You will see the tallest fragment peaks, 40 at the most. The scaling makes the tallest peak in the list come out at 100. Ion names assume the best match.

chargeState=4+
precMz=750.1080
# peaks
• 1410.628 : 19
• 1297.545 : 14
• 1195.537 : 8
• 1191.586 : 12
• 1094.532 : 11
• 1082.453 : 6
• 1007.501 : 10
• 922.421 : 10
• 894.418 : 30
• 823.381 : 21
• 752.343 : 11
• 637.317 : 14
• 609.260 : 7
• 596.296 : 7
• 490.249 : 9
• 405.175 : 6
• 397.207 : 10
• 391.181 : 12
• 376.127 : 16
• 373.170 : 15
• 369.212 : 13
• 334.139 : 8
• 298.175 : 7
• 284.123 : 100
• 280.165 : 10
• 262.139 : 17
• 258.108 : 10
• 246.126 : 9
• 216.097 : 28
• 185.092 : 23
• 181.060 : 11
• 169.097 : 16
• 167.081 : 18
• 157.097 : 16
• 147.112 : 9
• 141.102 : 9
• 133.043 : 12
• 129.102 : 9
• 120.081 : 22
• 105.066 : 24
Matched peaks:
120.08,immonium F
129.10,y1-H2O
133.04,immonium C(cam)
141.10,internal PA-CO
147.11,y1
157.10,internal PS-CO
167.08,internal PS-H2O
169.10,internal PA
185.09,internal PS
216.10,b2
258.11,internal AAD
262.14,y2
280.17,internal LPS-H2O
284.12,internal PAD
298.18,internal LPS
334.14,internal ADF
369.21,internal PSIA
373.17,y3-H2O
376.13,b3
391.18,y3
397.21,internal IPAD
405.18,internal AADF
490.25,y4
596.30,y11 2+
637.32,y5
752.34,y6
823.38,y7
894.42,y8
1007.50,y9
1094.53,y10
1191.59,y11
1297.55,b11
1410.63,b12
Rank 1: SQC[+57.0215]LAEIEHDNIPADLPSIAADFVEDK
How sure: confident
Mods: carbamidomethylation on C3
Intensity explained: 88%
Bonds covered: 15 of 26
Protein: Albumin (Alb, P02770)
Protein positions: 311-337

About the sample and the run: Sample source (organism): Rattus norvegicus. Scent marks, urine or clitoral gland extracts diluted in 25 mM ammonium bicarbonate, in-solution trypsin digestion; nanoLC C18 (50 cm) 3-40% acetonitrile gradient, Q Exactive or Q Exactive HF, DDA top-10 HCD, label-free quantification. Conditions of this sample: method: nanoLC-MS/MS, data-dependent acquisition, label-free. The protein sample was treated with trypsin for digestion.